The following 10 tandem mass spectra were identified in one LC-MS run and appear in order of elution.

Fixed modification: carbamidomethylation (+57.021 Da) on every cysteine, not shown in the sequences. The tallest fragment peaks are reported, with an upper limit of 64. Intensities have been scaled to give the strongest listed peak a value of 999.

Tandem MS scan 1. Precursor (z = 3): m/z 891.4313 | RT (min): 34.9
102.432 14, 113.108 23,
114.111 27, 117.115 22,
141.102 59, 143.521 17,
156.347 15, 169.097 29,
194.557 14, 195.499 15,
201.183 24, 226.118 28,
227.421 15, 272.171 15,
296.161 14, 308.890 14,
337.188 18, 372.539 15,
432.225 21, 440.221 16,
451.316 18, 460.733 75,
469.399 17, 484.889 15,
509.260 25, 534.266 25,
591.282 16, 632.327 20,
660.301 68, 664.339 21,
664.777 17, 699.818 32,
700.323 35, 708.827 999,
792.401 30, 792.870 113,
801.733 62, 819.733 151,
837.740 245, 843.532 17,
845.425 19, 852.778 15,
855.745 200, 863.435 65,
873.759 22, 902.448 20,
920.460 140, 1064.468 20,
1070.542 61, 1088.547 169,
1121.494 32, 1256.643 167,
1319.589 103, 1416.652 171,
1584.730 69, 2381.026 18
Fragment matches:
534.266  y6
591.282  y7 +G
1064.468  y14
1121.494  y15 +G
1319.589  y17 +PT
660.301  y17++
1416.652  y18 +P
708.827  y18++
1584.730  y20 +PA
792.870  y20++
792.401  b11
863.435  b12 +A
920.460  b13 +G
1088.547  b15 +PA
1256.643  b17 +PA
699.818  y18-H2O++
700.323  y18-NH3++
632.327  b9-H2O
845.425  b12-H2O
902.448  b13-H2O
1070.542  b15-H2O
141.102  internal PA-CO
169.097  internal PA
226.118  internal PGA
296.161  internal PPT
337.188  internal PAPA
Call: GPGPGAGGVAAAGPAPAPPTGGSGGSGAGGSGSAR [strong, 90%]

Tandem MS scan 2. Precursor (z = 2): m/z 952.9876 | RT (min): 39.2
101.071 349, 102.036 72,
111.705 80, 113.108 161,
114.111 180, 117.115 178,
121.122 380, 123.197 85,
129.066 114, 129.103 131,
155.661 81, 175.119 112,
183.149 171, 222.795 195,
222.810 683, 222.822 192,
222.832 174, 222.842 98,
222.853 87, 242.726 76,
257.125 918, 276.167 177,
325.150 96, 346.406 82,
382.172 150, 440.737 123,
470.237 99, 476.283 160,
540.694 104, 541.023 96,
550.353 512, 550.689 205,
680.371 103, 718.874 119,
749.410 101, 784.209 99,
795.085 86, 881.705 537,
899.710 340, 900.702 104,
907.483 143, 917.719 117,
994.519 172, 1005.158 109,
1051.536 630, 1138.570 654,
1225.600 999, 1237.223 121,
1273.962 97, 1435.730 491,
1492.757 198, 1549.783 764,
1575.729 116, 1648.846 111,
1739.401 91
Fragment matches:
175.119  y1 +R
276.167  y2 +T
476.283  y4 +TV
749.410  y7 +SSV
907.483  y9 +SA
994.519  y10 +S
1051.536  y11 +G
1138.570  y12 +S
1225.600  y13 +S
1435.730  y15 +PI
1492.757  y16 +G
1549.783  y17 +G
1648.846  y18 +V
129.066  b2 +GA
257.125  b3 +Q
470.237  b6 +VGG
680.371  b8 +PI
101.071  a2
Call: GAQVGGPISSGSSASSVTVTR [very strong, 99%]

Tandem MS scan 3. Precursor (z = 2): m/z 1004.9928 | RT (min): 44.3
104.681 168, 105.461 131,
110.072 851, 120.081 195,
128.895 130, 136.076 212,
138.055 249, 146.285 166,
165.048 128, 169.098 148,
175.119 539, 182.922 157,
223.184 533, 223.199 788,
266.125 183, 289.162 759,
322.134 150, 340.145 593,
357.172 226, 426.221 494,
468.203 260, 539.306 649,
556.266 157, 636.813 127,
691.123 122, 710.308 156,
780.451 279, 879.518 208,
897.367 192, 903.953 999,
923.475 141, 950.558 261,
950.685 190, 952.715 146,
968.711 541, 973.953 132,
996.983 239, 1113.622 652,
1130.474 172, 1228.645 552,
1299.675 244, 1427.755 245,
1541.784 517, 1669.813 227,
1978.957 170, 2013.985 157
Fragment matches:
175.119  y1 +R
289.162  y3 +GG
426.221  y4 +H
539.306  y5 +L
780.451  y7 +LQ
879.518  y8 +V
950.558  y9 +A
1113.622  y10 +Y
1228.645  y11 +D
1299.675  y12 +A
1427.755  y13 +Q
1541.784  y14 +N
903.953  y16++ +HQ
340.145  b3 +MAH
468.203  b4 +Q
710.308  b6 +NQ
1130.474  b10
322.134  b3-H2O
266.125  internal HQ
110.072  H immonium
136.076  Y immonium
Call: MAHQNQADYAVLQLHGGR [very strong, 99%]

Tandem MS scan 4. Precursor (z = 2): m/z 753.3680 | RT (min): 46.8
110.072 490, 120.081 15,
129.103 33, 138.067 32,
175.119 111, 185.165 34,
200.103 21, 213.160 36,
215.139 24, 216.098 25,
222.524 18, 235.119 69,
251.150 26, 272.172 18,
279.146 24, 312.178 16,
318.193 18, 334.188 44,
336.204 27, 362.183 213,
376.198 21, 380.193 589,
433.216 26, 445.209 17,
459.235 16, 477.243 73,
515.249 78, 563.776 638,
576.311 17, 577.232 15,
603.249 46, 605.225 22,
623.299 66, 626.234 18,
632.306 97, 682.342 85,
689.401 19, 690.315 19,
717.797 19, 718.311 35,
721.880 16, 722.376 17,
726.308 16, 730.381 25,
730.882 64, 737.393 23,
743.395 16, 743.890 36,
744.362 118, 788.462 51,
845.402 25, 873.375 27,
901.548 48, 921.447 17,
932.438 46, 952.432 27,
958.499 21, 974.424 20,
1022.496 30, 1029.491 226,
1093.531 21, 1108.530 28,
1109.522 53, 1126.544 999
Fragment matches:
175.119  y1 +R
312.178  y2 +H
682.342  y5 +PWS
845.402  y6 +Y
932.438  y7 +S
1029.491  y8 +P
515.249  y8++
1126.544  y9 +P
563.776  y9++
632.306  y10++ +H
380.193  b3 +ELH
477.243  b4 +P
921.447  b8
1108.530  y9-H2O
1109.522  y9-NH3
623.299  y10-H2O++
362.183  b3-H2O
459.235  b4-H2O
215.139  a2
744.362  precursor-H2O++
235.119  internal HP
251.150  internal LH
445.209  internal PPSY
110.072  H immonium
Call: ELHPPSYPWSHR [very strong, 99%]

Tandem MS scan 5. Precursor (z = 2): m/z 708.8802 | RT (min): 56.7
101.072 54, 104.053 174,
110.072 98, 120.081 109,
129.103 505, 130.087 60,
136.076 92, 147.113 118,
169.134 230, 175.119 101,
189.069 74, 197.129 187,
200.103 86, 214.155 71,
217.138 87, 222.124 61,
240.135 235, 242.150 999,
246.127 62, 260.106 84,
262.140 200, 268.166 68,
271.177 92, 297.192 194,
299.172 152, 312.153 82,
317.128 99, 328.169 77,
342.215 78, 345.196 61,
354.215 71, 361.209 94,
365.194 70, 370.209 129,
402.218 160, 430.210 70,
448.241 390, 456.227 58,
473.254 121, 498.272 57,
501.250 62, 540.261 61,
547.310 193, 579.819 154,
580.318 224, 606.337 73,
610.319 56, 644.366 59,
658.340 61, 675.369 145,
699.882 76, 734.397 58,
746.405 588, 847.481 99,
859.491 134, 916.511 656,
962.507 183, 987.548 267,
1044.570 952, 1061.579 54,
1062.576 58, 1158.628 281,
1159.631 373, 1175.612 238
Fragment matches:
147.113  y1 +K
262.140  y2 +D
361.209  y3 +V
448.241  y4 +S
547.310  y5 +V
675.369  y6 +Q
746.405  y7 +A
859.491  y8 +I
916.511  y9 +G
987.548  y10 +A
1044.570  y11 +G
1175.612  y12 +M
242.150  b3 +AGL
430.210  b5 +MG
501.250  b6 +A
129.103  y1-H2O
130.087  y1-NH3
658.340  y6-NH3
365.194  y7-NH3++
540.261  b7-H2O
101.072  a2
214.155  a3
402.218  a5
473.254  a6
189.069  internal MG
200.103  internal AQ
260.106  internal MGA
299.172  internal AQV
317.128  internal MGAG
370.209  internal GIAQ
104.053  M immonium
Call: AGLMGAGIAQVSVDK [very strong, 99%]
Likely co-fragmented peptide: EKPVDLQNFGLR (2+, m/z 708.38): y1 175.119, y5 606.337, y6 734.397, y7 847.481, y8 962.507, y9 1061.579, y10 1158.628

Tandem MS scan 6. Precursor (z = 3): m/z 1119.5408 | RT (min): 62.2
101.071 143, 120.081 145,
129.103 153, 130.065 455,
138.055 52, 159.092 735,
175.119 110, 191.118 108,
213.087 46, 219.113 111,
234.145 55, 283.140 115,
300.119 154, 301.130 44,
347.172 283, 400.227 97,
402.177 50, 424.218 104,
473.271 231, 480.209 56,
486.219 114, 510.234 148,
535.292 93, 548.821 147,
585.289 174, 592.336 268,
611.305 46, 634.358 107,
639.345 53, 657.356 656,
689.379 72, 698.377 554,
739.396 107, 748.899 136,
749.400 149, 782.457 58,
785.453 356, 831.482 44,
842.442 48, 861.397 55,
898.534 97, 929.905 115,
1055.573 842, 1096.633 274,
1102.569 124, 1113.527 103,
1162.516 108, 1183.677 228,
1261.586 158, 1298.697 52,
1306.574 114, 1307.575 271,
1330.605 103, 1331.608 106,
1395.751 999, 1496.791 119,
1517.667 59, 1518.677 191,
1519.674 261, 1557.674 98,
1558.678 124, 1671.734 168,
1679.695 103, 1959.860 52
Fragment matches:
234.145  y2 +SK
473.271  y5 +PAA
657.356  y7 +PS
785.453  y8 +K
898.534  y9 +I
1096.633  y11 +PT
548.821  y11++
1183.677  y12 +S
592.336  y12++
1298.697  y13 +D
1395.751  y14 +P
698.377  y14++
1496.791  y15 +T
748.899  y15++
129.103  y1-H2O
639.345  y7-H2O
689.379  y14-H2O++
1113.527  precursor-H2O+++
213.087  internal PD
283.140  internal PAN
300.119  internal PDS
301.130  internal NW
402.177  internal NWT
424.218  internal PSPAA
611.305  internal PDSPTI
101.071  Q immonium
120.081  F immonium
159.092  W immonium
749.400  y15++ M+1
Call: (ac)-FQYVETHGEVCPANWTPDSPTIKPSPAASK [strong, 90%]

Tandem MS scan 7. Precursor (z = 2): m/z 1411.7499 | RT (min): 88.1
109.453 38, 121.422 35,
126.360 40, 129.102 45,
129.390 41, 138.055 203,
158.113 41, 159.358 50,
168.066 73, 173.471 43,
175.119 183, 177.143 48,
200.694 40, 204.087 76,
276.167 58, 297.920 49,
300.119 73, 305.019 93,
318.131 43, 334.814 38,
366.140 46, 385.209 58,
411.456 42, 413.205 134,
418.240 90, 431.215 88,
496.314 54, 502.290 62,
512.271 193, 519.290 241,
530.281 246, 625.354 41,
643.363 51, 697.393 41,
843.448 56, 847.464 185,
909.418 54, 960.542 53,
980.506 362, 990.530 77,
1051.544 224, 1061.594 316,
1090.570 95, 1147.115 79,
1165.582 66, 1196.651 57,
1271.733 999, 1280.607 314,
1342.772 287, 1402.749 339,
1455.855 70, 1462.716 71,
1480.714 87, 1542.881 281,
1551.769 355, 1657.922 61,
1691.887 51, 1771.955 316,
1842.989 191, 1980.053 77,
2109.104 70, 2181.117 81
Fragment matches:
175.119  y1 +R
276.167  y2 +T
418.240  y4 +AA
519.290  y5 +T
847.464  y8 +NTI
960.542  y9 +L
1061.594  y10 +T
1271.733  y12 +PI
1342.772  y13 +A
1455.855  y14 +L
1542.881  y15 +S
1657.922  y16 +D
1771.955  y17 +N
1842.989  y18 +A
1980.053  y19 +H
990.530  y19++
2109.104  y20 +E
1090.570  y21++ +A
1147.115  y22++ +I
1196.651  y23++ +V
318.131  b3 +Q(deam)ST
431.215  b4 +L
530.281  b5 +V
643.363  b6 +I
843.448  b8 +AE
980.506  b9 +H
1051.544  b10 +A
1165.582  b11 +N
1280.607  b12 +D
1480.714  b14 +SL
1551.769  b15 +A
300.119  b3-H2O
413.205  b4-H2O
512.271  b5-H2O
625.354  b6-H2O
1462.716  b14-H2O
502.290  a5
1402.749  precursor-H2O++
Call: Q(deam)STLVIAEHANDSLAPITLNTITAATR [very strong, 99%]

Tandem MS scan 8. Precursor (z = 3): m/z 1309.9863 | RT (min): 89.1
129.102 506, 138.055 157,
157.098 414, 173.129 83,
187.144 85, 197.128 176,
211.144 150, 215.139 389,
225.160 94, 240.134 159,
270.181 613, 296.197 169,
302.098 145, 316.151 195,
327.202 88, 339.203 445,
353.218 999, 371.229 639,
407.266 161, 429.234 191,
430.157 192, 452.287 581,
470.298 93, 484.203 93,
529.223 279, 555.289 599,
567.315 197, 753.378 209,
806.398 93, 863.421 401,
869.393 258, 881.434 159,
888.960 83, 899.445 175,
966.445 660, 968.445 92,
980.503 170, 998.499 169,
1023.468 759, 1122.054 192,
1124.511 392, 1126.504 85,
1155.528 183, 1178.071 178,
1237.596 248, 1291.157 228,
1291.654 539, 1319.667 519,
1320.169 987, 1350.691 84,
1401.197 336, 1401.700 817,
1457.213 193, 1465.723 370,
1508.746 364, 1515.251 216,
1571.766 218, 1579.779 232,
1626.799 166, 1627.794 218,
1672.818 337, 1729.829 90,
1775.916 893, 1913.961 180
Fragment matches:
555.289  y5
869.393  y8 +PGC
966.445  y9 +P
1023.468  y10 +G
1124.511  y11 +T
1237.596  y12 +L
1350.691  y13 +L
1508.746  y15 +GT
1775.916  y18 +PGI
1122.054  y22++
1291.157  y25++ +PLQ
1319.667  y26++ +G
1401.197  y27++ +Y
1465.723  y28++ +E
1515.251  y29++ +V
1729.829  y33++
157.098  b2 +GV
270.181  b3 +L
371.229  b4 +T
470.298  b5 +V
899.445  b9
1457.213  y28-NH3++
353.218  b4-H2O
452.287  b5-H2O
567.315  b6-H2O
753.378  b8-H2O
881.434  b9-H2O
980.503  b10-H2O
129.102  a2
187.144  internal LT-CO
197.128  internal LT-H2O
211.144  internal PL
215.139  internal LT
302.098  internal DGE
316.151  internal TVD
339.203  internal PLQ
429.234  internal LTVD
430.157  internal DGEQ
1291.654  y25++ M+1
1320.169  y26++ M+1
1401.700  y27++ M+1
Call: GVLTVDGEQVEYGPLQAQMHPGIGTLLTGPPGCPGREP [very strong, 99%]

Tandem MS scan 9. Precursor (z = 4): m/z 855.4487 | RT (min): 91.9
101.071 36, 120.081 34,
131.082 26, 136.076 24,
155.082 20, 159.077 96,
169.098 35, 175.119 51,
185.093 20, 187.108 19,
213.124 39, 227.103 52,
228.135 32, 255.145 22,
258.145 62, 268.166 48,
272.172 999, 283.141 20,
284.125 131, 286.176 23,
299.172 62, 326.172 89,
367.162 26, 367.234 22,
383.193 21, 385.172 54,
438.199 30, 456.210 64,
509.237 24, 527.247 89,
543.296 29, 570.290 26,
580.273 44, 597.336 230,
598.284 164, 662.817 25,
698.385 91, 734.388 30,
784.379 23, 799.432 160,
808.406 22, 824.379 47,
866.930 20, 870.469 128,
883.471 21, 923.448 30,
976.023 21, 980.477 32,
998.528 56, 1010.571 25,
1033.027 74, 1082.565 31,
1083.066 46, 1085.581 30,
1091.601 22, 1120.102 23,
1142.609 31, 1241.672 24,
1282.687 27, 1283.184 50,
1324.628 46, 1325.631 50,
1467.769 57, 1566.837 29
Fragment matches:
175.119  y1 +R
272.172  y2 +P
597.336  y5 +PLD
299.172  y5++
698.385  y6 +T
799.432  y7 +T
870.469  y8 +A
998.528  y9 +Q
1120.102  y20++
1282.687  y23++ +PEV
159.077  b2 +SA
258.145  b3 +V
784.379  b9
255.145  y2-NH3
131.082  a2
155.082  internal GP
169.098  internal PA
227.103  internal PE
228.135  internal VQ
268.166  internal AVP
284.125  internal PAD
326.172  internal PEV
367.234  internal GPVL
383.193  internal VPAD
385.172  internal PADT
456.210  internal PADTA
527.247  internal PADTAA
101.071  Q immonium
136.076  Y immonium
1283.184  y23++ M+1
Call: SAVPADTAAAPEVGPVLRPLYMDVQATTPLDPR [strong, 90%]

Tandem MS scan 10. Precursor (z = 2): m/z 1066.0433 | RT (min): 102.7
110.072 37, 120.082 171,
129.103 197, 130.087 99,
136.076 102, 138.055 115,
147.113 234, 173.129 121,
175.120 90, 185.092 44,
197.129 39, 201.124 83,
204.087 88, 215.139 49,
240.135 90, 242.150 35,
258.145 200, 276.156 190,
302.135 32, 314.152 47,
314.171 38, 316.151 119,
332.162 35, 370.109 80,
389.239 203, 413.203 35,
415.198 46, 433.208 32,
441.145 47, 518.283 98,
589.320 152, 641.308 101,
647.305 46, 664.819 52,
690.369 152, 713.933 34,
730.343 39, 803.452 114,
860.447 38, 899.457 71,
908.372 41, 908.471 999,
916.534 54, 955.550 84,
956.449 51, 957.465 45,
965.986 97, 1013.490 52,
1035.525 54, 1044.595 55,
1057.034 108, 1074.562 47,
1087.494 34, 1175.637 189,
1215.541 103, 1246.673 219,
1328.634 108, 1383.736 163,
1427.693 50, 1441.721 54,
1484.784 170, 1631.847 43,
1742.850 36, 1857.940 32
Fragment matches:
147.113  y1 +K
276.156  y2 +E
389.239  y3 +I
518.283  y4 +E
589.320  y5 +A
690.369  y6 +T
803.452  y7 +L
916.534  y8 +L
1044.595  y9 +Q
1175.637  y10 +M
1246.673  y11 +A
1383.736  y12 +H
1484.784  y13 +T
1631.847  y14 +F
908.471  y16++ +PS
965.986  y17++ +D
201.124  b2 +SL
316.151  b3 +D
413.203  b4 +P
647.305  b6 +SF
956.449  b9 +THA
1087.494  b10 +M
1215.541  b11 +Q
1328.634  b12 +L
664.819  b12++
1441.721  b13 +L
1742.850  b16 +TAE
129.103  y1-H2O
130.087  y1-NH3
258.145  y2-H2O
899.457  y16-H2O++
957.465  y17-NH3++
730.343  b7-H2O
173.129  a2
1057.034  precursor-H2O++
185.092  internal PS
197.129  internal LT-H2O
215.139  internal LT
242.150  internal QL
302.135  internal TAE
314.152  internal PSF-H2O
314.171  internal AEI
332.162  internal PSF
433.208  internal PSFT
641.308  internal PSFTHA
110.072  H immonium
120.082  F immonium
Call: SLDPSFTHAMQLLTAEIEK [very strong, 99%]

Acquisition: organism=Homo sapiens. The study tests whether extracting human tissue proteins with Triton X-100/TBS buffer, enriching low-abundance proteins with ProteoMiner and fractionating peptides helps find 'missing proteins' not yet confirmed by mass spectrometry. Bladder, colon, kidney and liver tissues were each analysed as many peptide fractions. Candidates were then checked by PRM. Sample conditions: material: kidney tissue; method: LC-MS/MS, Q Exactive HF. The fragments were produced by HCD.